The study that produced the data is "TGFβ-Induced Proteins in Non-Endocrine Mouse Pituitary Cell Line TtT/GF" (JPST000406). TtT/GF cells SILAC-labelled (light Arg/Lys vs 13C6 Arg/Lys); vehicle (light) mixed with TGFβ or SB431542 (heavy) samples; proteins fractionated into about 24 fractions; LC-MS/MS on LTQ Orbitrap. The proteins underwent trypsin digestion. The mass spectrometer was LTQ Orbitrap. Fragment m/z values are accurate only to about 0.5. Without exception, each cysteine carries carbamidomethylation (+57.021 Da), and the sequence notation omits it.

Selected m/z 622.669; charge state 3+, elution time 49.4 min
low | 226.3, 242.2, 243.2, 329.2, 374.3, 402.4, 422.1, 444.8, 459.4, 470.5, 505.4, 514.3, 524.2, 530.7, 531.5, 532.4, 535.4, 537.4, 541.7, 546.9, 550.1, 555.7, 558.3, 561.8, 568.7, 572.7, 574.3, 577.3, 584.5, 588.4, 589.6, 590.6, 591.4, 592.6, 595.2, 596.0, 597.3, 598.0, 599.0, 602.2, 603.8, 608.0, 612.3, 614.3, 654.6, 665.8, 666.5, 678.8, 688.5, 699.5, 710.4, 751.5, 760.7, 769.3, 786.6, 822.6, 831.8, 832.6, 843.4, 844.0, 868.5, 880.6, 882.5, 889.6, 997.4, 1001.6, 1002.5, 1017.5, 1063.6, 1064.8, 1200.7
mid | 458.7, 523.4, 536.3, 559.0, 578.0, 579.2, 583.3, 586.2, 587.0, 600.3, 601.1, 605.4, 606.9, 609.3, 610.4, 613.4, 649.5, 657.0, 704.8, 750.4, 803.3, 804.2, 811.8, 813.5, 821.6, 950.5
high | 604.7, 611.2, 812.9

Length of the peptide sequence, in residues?
Length: 16 residues.

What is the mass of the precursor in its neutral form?
Using (m/z − 1.00728) × 3, the mass is 1864.985 Da.

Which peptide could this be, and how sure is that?
LQSEHAHLEATINQLR[Label:13C(6)] (almost certain)

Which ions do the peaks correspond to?
812.9 = y14^2 | 536.3 = y4 | 523.4 = b9^2 or y9-18^2 | 600.3 = b11-18^2 | 609.3 = b11^2 | 821.6 = y7 | 657.0 = b12-18^2 | 750.4 = y6 | 559.0 = b10^2 | 803.3 = b7 | 649.5 = y5 | 950.5 = y8 | 704.8 = y12^2 | 458.7 = b8^2 | 595.2 = b5 | 532.4 = y9^2 | 843.4 = b15^2 | 751.5 = y6 M+1 | 1063.6 = y9 | 665.8 = b12^2 | 577.3 = b5-18 | 822.6 = y7 M+1 | 242.2 = b2 | 1200.7 = y10 | 537.4 = y4 M+1 | 329.2 = b3 | 1064.8 = y9 M+1